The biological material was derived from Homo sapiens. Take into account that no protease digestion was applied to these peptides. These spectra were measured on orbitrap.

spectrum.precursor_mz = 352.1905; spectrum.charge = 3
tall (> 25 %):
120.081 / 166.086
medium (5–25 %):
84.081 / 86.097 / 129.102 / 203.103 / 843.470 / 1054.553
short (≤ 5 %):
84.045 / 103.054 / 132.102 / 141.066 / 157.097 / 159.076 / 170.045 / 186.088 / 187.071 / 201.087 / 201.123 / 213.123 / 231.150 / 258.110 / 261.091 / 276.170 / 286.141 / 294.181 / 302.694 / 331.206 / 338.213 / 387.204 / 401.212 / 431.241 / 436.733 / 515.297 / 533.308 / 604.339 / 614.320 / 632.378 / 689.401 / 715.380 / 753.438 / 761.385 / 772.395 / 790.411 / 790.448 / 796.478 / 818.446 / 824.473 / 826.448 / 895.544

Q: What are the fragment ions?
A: y1+ +F 166.086, b2+ +KF 276.170, b4+ +KE 533.308, b5+ +V 632.378, b6+ +G 689.401, b7+ +E 818.446, y7-H2O+ 761.385, b4-H2O+ 515.297, b7-NH3++ 401.212, b8-NH3++ 436.733, a7+ 790.448, p+ 1054.553, internal VG-CO 129.102, internal VG 157.097, internal GE-CO 159.076, internal GE 187.071, internal EA 201.087, internal GEA 258.110, internal EVG 286.141, Imm-E-H2O 84.045, Imm-K-NH3 84.081, Imm-F 120.081

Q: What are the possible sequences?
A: KFKEVGEAF (high, 99%)